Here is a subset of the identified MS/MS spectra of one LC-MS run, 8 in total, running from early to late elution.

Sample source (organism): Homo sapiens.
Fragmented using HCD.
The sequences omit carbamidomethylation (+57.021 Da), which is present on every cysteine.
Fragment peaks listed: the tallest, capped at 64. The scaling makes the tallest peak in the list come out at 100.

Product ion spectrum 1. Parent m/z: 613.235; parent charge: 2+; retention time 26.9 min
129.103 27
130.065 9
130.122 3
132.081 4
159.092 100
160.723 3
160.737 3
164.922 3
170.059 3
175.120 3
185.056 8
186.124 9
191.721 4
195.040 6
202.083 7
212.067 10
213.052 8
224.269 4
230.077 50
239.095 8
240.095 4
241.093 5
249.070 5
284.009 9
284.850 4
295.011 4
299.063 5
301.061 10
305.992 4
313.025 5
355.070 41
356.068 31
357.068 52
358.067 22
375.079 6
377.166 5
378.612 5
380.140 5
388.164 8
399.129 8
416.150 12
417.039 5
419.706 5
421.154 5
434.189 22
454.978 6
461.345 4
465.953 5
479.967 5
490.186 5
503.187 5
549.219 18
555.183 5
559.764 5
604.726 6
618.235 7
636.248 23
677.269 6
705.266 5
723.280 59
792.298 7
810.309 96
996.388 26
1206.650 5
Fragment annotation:
- 249.07: y2
- 377.17: y3
- 434.19: y4
- 549.22: y5
- 636.25: y6
- 723.28: y7
- 810.31: y8
- 996.39: y9
- 230.08: b2
- 416.15: b3
- 503.19: b4
- 618.24: y6-H2O
- 705.27: y7-H2O
- 792.30: y8-H2O
- 490.19: y9-NH3++
- 212.07: b2-H2O
- 213.05: b2-NH3
- 399.13: b3-NH3
- 202.08: a2
- 388.16: a3
- 604.73: p-NH3++
- 186.12: GK internal
- 159.09: immonium W
Putative IDs:
- DNWSSSDGKDD 0.99
Explained intensity: 58% | Cleavages seen: 8 of 10 | Protein match: Nuclear pore complex protein Nup133 (NUP133, Q8WUM0) | Position in protein: 1081-1091

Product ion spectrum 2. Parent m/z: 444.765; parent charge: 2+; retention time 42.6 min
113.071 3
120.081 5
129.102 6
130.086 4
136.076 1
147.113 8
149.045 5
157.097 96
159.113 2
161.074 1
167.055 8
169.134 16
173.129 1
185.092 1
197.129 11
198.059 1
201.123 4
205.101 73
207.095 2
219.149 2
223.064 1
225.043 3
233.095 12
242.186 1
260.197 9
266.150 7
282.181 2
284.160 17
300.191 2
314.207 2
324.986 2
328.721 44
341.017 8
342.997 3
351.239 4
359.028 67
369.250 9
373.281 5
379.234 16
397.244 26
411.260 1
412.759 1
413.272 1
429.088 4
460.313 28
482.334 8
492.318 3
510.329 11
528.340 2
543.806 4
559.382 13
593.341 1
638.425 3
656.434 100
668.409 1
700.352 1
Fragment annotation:
- 147.11: y1
- 260.20: y2
- 373.28: y3
- 460.31: y4
- 559.38: y5
- 656.43: y6
- 328.72: y6++
- 233.10: b2
- 129.10: y1-H2O
- 130.09: y1-NH3
- 242.19: y2-H2O
- 638.43: y6-H2O
- 205.10: a2
- 169.13: PV-CO internal
- 173.13: SL-CO internal
- 197.13: PV internal
- 201.12: SL internal
- 266.15: PVS-H2O internal
- 282.18: VSL-H2O internal
- 284.16: PVS internal
- 300.19: VSL internal
- 314.21: SLL internal
- 397.24: PVSL internal
- 510.33: PVSLL internal
Putative IDs:
- TMPVSLLK 0.99
Explained intensity: 60% | Cleavages seen: 6 of 7 | Protein match: Nucleoporin Nup43 (NUP43, Q8NFH3) | Position in protein: 251-258

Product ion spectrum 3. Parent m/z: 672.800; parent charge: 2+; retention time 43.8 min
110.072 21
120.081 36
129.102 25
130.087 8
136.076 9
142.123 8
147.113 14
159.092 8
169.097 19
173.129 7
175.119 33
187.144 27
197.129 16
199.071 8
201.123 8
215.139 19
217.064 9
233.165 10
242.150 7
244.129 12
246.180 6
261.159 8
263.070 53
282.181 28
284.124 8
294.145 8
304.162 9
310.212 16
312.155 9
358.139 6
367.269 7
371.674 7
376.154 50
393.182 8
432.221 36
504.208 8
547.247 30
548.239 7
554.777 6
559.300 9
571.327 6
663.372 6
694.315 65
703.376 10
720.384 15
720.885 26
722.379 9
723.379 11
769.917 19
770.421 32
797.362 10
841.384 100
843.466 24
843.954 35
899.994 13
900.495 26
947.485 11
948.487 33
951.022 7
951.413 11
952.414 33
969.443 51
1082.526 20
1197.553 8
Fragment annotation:
- 175.12: y1
- 304.16: y2
- 432.22: y3
- 547.25: y4
- 694.32: y5
- 841.38: y6
- 969.44: y7
- 1082.53: y8
- 1197.55: y9
- 263.07: b2
- 376.15: b3
- 504.21: b4
- 952.41: y7-NH3
- 199.07: b2-CH4SO
- 312.16: b3-CH4SO
- 242.15: LQ internal
- 120.08: immonium F
Putative IDs:
- M[Oxidation]DLQFFDQER 0.99
Explained intensity: 46% | Cleavages seen: 9 of 9 | Protein match: Nucleoporin Nup43 (NUP43, Q8NFH3) | Position in protein: 78-87

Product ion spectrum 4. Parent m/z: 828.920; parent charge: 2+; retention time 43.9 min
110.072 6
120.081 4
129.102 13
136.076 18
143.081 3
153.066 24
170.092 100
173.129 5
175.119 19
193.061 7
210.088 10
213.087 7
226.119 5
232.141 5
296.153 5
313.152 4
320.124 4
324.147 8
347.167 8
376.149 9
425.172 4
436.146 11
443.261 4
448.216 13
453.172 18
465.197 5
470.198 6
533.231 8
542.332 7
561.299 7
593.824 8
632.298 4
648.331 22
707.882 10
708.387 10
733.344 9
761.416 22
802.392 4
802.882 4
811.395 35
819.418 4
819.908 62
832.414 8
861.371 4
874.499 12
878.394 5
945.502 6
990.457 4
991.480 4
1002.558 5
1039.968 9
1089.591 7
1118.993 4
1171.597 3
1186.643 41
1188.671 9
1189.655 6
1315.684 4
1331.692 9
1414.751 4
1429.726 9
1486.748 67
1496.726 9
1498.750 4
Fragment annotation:
- 175.12: y1
- 347.17: y3
- 448.22: y4
- 561.30: y5
- 648.33: y6
- 761.42: y7
- 874.50: y8
- 1002.56: y9
- 1089.59: y10
- 1186.64: y11
- 593.82: y11++
- 1315.68: y12
- 1429.73: y13
- 1486.75: y14
- 210.09: b2-H2O
- 453.17: b4-H2O
- 878.39: b8-H2O
- 991.48: b9-H2O
- 143.08: a1
- 819.91: p-H2O++
- 313.15: PSQ internal
Putative IDs:
- [Acetyl]-QGNEPSQILSLTGDR 0.90
Explained intensity: 45% | Cleavages seen: 13 of 14 | Protein match: Nucleoporin Nup43 (NUP43, Q8NFH3) | Position in protein: 203-217

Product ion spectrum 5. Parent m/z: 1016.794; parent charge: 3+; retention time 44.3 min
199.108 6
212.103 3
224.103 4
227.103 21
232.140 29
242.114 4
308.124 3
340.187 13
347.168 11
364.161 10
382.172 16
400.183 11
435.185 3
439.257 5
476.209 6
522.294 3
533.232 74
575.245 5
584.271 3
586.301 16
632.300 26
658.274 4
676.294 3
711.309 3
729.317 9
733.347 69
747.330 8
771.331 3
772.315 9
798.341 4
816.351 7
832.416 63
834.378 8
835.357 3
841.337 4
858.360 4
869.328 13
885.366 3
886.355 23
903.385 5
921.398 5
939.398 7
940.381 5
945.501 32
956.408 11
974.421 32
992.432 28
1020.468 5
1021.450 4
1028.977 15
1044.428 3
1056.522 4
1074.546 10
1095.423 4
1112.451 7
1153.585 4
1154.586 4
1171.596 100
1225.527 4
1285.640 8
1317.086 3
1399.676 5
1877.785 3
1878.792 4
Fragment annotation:
- 232.14: y2
- 347.17: y3
- 476.21: y4
- 533.23: y5
- 632.30: y6
- 733.35: y7
- 832.42: y8
- 945.50: y9
- 1074.55: y10
- 1171.60: y11
- 586.30: y11++
- 1285.64: y12
- 1399.68: y13
- 1877.79: b18
- 1153.59: y11-H2O
- 858.36: b9-H2O
- 199.11: PE-CO internal
- 212.10: NP internal
- 224.10: GSP-H2O internal
- 227.10: PE internal
- 242.11: GSP internal
- 340.19: PEI internal
- 435.19: SPSY internal
- 439.26: PEIV internal
- 1154.59: y11-H2O M+1
- 1878.79: b18 M+1
Putative IDs:
- [Acetyl]-PGSPSYSSAPCTGVVCNNPEIVTVGEDGR 0.90
Explained intensity: 64% | Cleavages seen: 12 of 28 | Protein match: Nucleoporin Nup43 (NUP43, Q8NFH3) | Position in protein: 124-152

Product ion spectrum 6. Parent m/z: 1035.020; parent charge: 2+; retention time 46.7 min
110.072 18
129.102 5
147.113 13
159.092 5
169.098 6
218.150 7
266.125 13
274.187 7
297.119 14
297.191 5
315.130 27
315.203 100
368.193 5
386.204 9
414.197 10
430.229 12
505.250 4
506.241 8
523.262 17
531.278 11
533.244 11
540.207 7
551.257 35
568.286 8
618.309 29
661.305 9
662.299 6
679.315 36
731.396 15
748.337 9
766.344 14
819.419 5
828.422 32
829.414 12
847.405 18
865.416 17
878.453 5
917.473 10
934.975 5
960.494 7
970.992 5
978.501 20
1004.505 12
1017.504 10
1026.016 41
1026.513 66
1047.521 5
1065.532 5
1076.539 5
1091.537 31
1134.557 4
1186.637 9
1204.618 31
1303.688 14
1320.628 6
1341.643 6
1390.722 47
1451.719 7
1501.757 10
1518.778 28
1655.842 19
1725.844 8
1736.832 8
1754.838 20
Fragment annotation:
- 147.11: y1
- 218.15: y2
- 315.20: y3
- 430.23: y4
- 531.28: y5
- 618.31: y6
- 731.40: y7
- 917.47: y8
- 1004.51: y9
- 1091.54: y10
- 1204.62: y11
- 1303.69: y12
- 1390.72: y13
- 1518.78: y14
- 1655.84: y15
- 828.42: y15++
- 934.98: y17++
- 315.13: b3
- 414.20: b4
- 551.26: b5
- 679.32: b6
- 766.34: b7
- 865.42: b8
- 978.50: b9
- 1065.53: b10
- 1451.72: b13
- 1754.84: b16
- 129.10: y1-H2O
- 297.19: y3-H2O
- 1501.76: y14-NH3
- 819.42: y15-H2O++
- 297.12: b3-H2O
- 533.24: b5-H2O
- 661.31: b6-H2O
- 748.34: b7-H2O
- 847.41: b8-H2O
- 960.49: b9-H2O
- 1047.52: b10-H2O
- 1134.56: b11-H2O
- 1320.63: b12-H2O
- 1736.83: b16-H2O
- 386.20: a4
- 523.26: a5
- 1026.02: p-H2O++
- 1026.51: p-NH3++
- 169.10: PA internal
- 266.13: HQ internal
- 110.07: immonium H
- 159.09: immonium W
Putative IDs:
- Q[Deamidated]ANVHQSVISSWLSTDPAK 0.98
Explained intensity: 90% | Cleavages seen: 17 of 18 | Protein match: Nucleoporin Nup43 (NUP43, Q8NFH3) | Position in protein: 319-337

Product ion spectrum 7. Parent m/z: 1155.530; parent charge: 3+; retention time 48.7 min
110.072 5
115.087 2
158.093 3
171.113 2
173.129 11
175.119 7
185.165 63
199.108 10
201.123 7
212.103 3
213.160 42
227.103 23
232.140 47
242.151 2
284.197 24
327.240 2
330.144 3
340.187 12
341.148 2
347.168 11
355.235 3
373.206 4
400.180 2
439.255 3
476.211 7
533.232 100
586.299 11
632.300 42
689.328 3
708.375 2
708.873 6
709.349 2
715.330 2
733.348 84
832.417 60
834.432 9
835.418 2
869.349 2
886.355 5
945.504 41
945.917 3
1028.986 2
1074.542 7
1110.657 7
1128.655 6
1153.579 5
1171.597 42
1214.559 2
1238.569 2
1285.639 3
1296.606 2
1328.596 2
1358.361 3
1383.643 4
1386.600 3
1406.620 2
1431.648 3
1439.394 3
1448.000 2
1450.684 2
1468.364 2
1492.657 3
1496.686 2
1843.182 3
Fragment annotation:
- 175.12: y1
- 232.14: y2
- 347.17: y3
- 476.21: y4
- 533.23: y5
- 632.30: y6
- 733.35: y7
- 832.42: y8
- 945.50: y9
- 1074.54: y10
- 1171.60: y11
- 586.30: y11++
- 1285.64: y12
- 158.09: y1-NH3
- 330.14: y3-NH3
- 1153.58: y11-H2O
- 173.13: VT-CO internal
- 185.17: IV-CO internal
- 199.11: PE-CO internal
- 201.12: VT internal
- 212.10: NP internal
- 213.16: IV internal
- 227.10: PE internal
- 340.19: PEI internal
- 341.15: NPE internal
- 439.26: PEIV internal
- 110.07: immonium H
Putative IDs:
- YHTGPGSPSYSSAPCTGVVCNNPEIVTVGEDGR 0.90
Explained intensity: 83% | Cleavages seen: 12 of 32 | Protein match: Nucleoporin Nup43 (NUP43, Q8NFH3) | Position in protein: 120-152

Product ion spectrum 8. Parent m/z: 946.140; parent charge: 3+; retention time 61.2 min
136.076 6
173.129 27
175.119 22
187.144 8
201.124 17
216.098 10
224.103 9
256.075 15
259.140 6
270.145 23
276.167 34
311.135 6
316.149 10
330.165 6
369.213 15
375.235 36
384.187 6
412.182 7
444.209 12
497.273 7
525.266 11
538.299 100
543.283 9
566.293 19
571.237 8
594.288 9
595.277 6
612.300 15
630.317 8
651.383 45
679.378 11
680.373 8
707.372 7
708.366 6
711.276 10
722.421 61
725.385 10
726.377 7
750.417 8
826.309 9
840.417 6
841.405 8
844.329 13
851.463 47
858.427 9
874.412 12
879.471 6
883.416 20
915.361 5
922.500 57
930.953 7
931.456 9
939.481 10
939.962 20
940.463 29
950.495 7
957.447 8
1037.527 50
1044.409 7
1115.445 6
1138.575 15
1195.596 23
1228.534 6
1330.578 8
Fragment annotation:
- 175.12: y1
- 276.17: y2
- 375.24: y3
- 538.30: y4
- 651.38: y5
- 722.42: y6
- 851.46: y7
- 922.50: y8
- 1037.53: y9
- 1138.58: y10
- 1195.60: y11
- 201.12: b2
- 259.14: y2-NH3
- 497.27: b5-H2O
- 725.39: b7-H2O
- 173.13: a2
- 940.46: p-NH3+++
- 216.10: NT internal
- 330.17: TLD internal
- 444.21: NTLD internal
- 136.08: immonium Y
Putative IDs:
- LSVNTLDVLGPCLVCGTDAEAIYVTR 0.90
Explained intensity: 60% | Cleavages seen: 12 of 25 | Protein match: Nucleoporin Nup43 (NUP43, Q8NFH3) | Position in protein: 351-376